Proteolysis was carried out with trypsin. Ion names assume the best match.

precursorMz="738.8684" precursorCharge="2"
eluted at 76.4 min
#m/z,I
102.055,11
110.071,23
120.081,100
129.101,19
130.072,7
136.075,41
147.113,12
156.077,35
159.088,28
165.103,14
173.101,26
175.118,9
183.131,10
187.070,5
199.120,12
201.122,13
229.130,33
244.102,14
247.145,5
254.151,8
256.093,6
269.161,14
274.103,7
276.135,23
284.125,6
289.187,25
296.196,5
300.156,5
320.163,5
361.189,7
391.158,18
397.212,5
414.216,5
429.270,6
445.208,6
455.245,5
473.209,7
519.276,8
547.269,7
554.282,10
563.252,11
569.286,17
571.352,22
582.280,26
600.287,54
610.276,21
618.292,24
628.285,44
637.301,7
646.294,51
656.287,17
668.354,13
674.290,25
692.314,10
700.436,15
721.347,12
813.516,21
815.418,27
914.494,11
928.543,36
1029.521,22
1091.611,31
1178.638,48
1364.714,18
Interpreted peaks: H immonium 110.071; F immonium 120.081; y(1) 156.077; y(2) 269.161; b(3) 320.163; internal-FVN 361.189; internal-NWL 414.216; y(3) 455.245; internal-FVNW 547.269; b(5) 563.252; y(4) 569.286; y(5) 668.354; y(6) 815.418; y(7) 914.494; y(8) 1029.521
Candidate peptides:
  TAFQDVFVNWLH, probability 99%
Modified residues: none; Chemical formula: C71H97N17O18; Error: +1.7 ppm; Precursor neutral mass: 1475.722 Da; Peptide ends: one end was not made by the enzyme